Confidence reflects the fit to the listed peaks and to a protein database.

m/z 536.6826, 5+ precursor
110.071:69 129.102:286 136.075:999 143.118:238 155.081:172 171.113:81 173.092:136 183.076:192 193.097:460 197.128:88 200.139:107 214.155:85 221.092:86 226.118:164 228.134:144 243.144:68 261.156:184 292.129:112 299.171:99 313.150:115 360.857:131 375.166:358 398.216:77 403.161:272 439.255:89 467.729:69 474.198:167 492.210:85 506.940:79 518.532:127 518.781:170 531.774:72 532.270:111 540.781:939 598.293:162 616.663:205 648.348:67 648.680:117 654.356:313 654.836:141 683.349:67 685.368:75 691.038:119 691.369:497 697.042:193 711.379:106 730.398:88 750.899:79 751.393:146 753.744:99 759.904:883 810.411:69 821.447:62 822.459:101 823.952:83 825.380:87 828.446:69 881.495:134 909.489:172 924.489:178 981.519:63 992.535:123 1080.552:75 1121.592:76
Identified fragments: 261.156 -> y2, 398.216 -> y3, 825.380 -> y7, 1080.552 -> y9, 540.781 -> y9^2, 360.857 -> y9^3, 598.293 -> y10^2, 654.836 -> y11^2, 711.379 -> y12^2, 759.904 -> y13^2, 506.940 -> y13^3, 823.952 -> y14^2, 924.489 -> y16^2, 616.663 -> y16^3, 654.356 -> y17^3, 697.042 -> y18^3, 753.744 -> y20^3, 492.210 -> b5, 129.102 -> y1-H2O, 243.144 -> y2-H2O, 531.774 -> y9-H2O^2, 532.270 -> y9-NH3^2, 750.899 -> y13-H2O^2, 751.393 -> y13-NH3^2, 1121.592 -> y20-NH3^2, 183.076 -> b2-H2O, 403.161 -> b4-H2O, 474.198 -> b5-H2O, 173.092 -> a2, 143.118 -> internal AV-CO, 171.113 -> internal AV, 193.097 -> internal GY-CO, 200.139 -> internal VQ-CO, 221.092 -> internal GY, 228.134 -> internal VQ, 292.129 -> internal AGY, 299.171 -> internal AVQ, 439.255 -> internal PLLD, 110.071 -> H immonium, 136.075 -> Y immonium
Rank 1: EAGYAVQLSNKPLLDVRPSNEHNK (99%)
Monoisotopic mass: 2678.3776 Da
Precursor mass error: -0.4 ppm
Intensity explained: 72%
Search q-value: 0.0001

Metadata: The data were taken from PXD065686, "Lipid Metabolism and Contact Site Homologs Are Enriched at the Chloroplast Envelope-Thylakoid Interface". Taxonomy: Lathyrus oleraceus. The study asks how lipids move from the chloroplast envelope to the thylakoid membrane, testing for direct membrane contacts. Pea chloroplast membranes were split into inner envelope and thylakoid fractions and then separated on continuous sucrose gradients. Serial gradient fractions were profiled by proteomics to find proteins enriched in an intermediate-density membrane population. The sample: material: chloroplast membrane fraction; extract: sucrose gradient membrane fraction, in-gel tryptic digest. Protein cleavage by trypsin. Instrument: Orbitrap Eclipse.